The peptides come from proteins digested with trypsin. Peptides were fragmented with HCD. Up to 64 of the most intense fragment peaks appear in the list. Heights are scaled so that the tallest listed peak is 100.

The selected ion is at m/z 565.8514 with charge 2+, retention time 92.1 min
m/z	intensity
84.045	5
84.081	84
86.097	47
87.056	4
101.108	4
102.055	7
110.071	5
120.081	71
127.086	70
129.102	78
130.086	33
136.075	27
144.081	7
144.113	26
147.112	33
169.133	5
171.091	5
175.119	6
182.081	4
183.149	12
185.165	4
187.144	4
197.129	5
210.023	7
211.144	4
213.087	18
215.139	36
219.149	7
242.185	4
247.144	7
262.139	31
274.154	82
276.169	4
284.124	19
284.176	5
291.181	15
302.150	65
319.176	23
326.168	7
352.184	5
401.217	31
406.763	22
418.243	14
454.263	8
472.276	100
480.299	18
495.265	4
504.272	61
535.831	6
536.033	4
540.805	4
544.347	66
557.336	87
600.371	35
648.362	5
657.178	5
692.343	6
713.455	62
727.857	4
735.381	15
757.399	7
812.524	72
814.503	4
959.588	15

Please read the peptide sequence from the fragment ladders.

With m/z 565.8514 and charge 2+, the precursor has a neutral mass of 1129.688 Da.

y-ion ladder, read starting at the C-terminus, from H2O plus a proton (19.018):
y1 147.112: +128.094 = K
y2 262.139: +115.027 = D
y4 472.276: +210.137 = a gap (could be L/I + P, in either order)
y5 600.371: +128.095 = K
y6 713.455: +113.084 = L/I
y7 812.524: +99.069 = V
y8 959.588: +147.064 = F
Subtracting the last y ion from MH+: 171.11 = K with the terminal +43.01

In the b series, reading runs from the N-terminus and begins at a proton (1.007):
b 319.176: +318.169 = an open gap
b 418.243: +99.067 = V

What the steps support is [Carbamyl]-KFVLK[gap 210.137]DK; they leave the rest open. L is written for L/I.

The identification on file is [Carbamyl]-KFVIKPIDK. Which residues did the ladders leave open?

The gap of 210.137 is PI, calculated 210.137.
Its calculated mass is 1129.686 Da, and the precursor gives 1129.688.

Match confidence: 0.98
Fragment assignments:
| m/z | ion |
|---|---|
| 147.11 | y1 |
| 262.14 | y2 |
| 472.28 | y4 |
| 600.37 | y5 |
| 713.46 | y6 |
| 812.52 | y7 |
| 406.76 | y7^2+ |
| 959.59 | y8 |
| 480.30 | y8^2+ |
| 319.18 | b2 |
| 418.24 | b3 |
| 129.10 | y1-18 |
| 130.09 | y1-17 |
| 454.26 | y4-18 |
| 302.15 | b2-17 |
| 401.22 | b3-17 |
| 144.11 | a1 |
| 291.18 | a2 |
| 557.34 | precursor-17^2+ |
| 183.15 | PI-28 internal |
| 211.14 | PI internal |
| 219.15 | FV-28 internal |
| 242.19 | IK internal |
| 247.14 | FV internal |
| 326.17 | PID internal |
| 84.08 | immonium K-17 |
| 86.10 | immonium L/I |
| 101.11 | immonium K |
| 120.08 | immonium F |